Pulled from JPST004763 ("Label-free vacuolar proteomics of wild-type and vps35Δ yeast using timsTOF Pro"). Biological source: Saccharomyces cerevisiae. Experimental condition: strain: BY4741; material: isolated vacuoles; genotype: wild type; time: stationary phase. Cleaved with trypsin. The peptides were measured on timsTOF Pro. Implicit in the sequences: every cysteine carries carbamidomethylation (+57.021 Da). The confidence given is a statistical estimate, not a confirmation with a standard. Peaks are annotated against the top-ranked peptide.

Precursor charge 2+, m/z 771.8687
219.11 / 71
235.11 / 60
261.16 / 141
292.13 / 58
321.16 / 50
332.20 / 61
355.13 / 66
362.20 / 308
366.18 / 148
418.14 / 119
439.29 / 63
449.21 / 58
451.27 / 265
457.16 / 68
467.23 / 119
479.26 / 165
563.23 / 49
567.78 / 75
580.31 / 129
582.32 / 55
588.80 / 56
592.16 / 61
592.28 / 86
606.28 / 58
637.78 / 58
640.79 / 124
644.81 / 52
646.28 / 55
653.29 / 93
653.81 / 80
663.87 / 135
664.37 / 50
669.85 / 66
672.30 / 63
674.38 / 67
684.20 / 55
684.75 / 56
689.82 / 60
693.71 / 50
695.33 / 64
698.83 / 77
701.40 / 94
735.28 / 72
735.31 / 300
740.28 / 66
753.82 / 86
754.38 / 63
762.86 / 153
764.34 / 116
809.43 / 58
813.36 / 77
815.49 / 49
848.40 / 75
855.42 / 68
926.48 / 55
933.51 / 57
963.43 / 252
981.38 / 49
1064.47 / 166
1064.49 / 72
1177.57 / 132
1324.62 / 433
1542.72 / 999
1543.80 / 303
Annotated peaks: y2 = 261.16 | y3 = 362.20 | y5 = 606.28 | y6 = 735.31 | y7 = 848.40 | y8 = 963.43 | y9 = 1064.47 | y10 = 1177.57 | y11 = 1324.62 | b2 = 219.11 | b3 = 366.18 | b4 = 479.26 | b5 = 580.31 | b6 = 695.33 | y11-H2O^2 = 653.81 | y12-NH3^2 = 689.82 | a4 = 451.27 | precursor-H2O^2 = 762.86 | precursor = 1542.72 | AFL internal = 332.20
Best match: FAFLTDLEDETNK, 0.99
Precursor mass error: -1.4 ppm; Intensity explained: 55%; Cleavages seen: 9 of 12; Species: Saccharomyces cerevisiae; Observed mass: 1541.723 Da